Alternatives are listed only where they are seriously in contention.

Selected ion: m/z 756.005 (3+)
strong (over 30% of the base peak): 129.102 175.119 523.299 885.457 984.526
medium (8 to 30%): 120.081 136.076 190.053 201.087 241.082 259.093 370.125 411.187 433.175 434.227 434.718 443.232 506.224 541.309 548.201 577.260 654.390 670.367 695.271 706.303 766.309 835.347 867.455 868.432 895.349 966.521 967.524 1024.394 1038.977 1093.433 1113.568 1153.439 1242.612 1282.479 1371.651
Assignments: [(175.119, "y1"), (523.299, "y4"), (670.367, "y5"), (885.457, "y7"), (443.232, "y7 2+"), (984.526, "y8"), (1113.568, "y9"), (1242.612, "y10"), (1371.651, "y11"), (1038.977, "y17 2+"), (190.053, "b1"), (433.175, "b3"), (548.201, "b4"), (695.271, "b5"), (766.309, "b6"), (895.349, "b7"), (1024.394, "b8"), (1153.439, "b9"), (1282.479, "b10"), (867.455, "y7-H2O"), (868.432, "y7-NH3"), (434.227, "y7-H2O 2+"), (434.718, "y7-NH3 2+"), (966.521, "y8-H2O"), (201.087, "int AE"), (241.082, "int EE-H2O"), (259.093, "int EE"), (506.224, "int KDDF"), (120.081, "immonium F"), (136.076, "immonium Y"), (967.524, "y8-H2O isotope")]
Ranked matches:
* (+42.01)-M(+15.99)KDDFAEEEEVQSFGYKR, probability 0.99
Calculated monoisotopic mass: 2264.9896 Da
Source protein: Collectin-12 (COLEC12, Q5KU26)
Protein positions: 1-18
Order taken from the database: K2-D3, Q12-S13, G15-K17

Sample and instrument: The sample is from Homo sapiens. Cleaved with trypsin. Note that fragmentation was by HCD.